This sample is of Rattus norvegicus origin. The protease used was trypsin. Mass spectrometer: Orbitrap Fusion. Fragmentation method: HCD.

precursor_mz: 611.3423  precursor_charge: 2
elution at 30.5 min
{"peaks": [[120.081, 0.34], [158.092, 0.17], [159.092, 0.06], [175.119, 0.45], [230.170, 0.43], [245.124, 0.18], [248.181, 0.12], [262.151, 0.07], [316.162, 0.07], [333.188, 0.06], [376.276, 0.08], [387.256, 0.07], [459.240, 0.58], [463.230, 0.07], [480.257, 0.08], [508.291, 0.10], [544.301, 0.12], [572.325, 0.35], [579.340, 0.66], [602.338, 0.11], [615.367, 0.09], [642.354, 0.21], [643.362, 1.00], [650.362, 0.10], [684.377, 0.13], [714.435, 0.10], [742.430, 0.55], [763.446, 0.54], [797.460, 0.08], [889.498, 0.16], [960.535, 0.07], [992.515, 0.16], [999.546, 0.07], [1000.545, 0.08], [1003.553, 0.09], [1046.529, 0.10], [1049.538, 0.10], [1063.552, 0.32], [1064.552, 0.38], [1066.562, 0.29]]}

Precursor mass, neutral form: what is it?
1220.670 Da, found by subtracting 1.00728 from the m/z and multiplying the difference by 2.

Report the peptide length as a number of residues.
10 residues in total.

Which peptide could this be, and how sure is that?
[TMT6plex]-GGDIAVFASR, 0.99

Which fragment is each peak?
643.362: b5
459.240: b3
742.430: b6
763.446: y7
175.119: y1
230.170: cleaved tag
572.325: b4
120.081: imm(F)
245.124: y2-NH3
158.092: y1-NH3
889.498: b7
602.338: p-H2O(2+)
650.362: y6
714.435: a6
615.367: a5
480.257: y4
316.162: y3-NH3
262.151: y2
960.535: b8
463.230: y4-NH3
333.188: y3

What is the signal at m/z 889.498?
The m/z 889.498 peak is b7, meaning the first 7 residues (GGDIAVF), charge 1+.

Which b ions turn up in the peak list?
b3, b4, b5, b6, b7 and b8.

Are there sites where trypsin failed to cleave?
No missed sites.

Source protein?
Prickle planar cell polarity protein 2 (Prickle2, A0ABK0LLG8), residues 139 to 148 (other genes whose proteins hold it: 2).